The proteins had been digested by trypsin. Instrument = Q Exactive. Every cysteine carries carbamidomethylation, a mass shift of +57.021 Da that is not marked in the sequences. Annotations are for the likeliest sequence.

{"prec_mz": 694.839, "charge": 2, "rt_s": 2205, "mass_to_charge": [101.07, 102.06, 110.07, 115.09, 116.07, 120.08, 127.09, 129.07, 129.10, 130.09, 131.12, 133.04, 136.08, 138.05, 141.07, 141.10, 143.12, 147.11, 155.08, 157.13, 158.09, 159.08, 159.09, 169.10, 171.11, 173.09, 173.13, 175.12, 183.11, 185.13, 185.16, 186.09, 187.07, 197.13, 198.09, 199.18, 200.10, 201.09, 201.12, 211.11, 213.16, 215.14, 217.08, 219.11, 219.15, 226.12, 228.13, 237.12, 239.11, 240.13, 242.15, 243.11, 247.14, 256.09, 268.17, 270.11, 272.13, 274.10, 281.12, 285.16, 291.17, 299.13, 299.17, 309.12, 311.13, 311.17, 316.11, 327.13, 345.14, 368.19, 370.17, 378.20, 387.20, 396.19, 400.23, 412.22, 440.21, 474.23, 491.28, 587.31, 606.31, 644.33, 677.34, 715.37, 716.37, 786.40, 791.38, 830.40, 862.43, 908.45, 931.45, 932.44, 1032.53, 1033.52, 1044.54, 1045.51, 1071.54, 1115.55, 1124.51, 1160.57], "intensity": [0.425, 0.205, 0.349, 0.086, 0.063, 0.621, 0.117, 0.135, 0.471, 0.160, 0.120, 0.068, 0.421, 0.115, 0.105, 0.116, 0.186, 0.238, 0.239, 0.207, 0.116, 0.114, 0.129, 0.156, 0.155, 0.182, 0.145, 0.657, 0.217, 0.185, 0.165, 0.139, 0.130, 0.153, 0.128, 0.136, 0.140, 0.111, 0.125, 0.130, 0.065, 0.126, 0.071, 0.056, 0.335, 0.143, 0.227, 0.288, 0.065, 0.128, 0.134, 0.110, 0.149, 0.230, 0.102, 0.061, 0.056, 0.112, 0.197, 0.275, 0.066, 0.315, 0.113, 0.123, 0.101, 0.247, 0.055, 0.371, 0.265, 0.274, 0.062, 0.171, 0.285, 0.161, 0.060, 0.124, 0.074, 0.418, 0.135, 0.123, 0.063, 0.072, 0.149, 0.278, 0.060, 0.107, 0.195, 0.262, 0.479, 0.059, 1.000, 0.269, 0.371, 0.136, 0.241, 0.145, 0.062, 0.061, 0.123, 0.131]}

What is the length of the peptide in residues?
The peptide has 13 residues.

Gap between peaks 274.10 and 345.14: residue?
The peaks are 71.04 apart, matching alanine (A) with residue mass 71.04.

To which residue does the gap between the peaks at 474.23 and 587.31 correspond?
Gap 113.08: leucine or isoleucine (L/I), residue mass 113.08.

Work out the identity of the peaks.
{"101.07": "Q immonium", "102.06": "a1", "158.09": "y1-NH3", "159.08": "a2", "175.12": "y1", "187.07": "b2", "256.09": "b3-H2O", "274.10": "b3", "327.13": "b4-H2O", "345.14": "b4", "370.17": "y3-NH3", "387.20": "y3", "440.21": "b5-H2O", "474.23": "y4", "587.31": "y5", "715.37": "y6", "830.40": "y7", "931.45": "y8", "1044.54": "y9"}

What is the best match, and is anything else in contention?
EGSAITDQLSPDR [99%]
Another precursor seems to contribute: LNGAGLANADLSGSK (2+, m/z 694.36): y1 147.11, b2 228.13, b3 285.16, y3 291.17, y4 378.20, y5 491.28, y6 606.31, y7 677.34, y9 862.43, y11 1032.53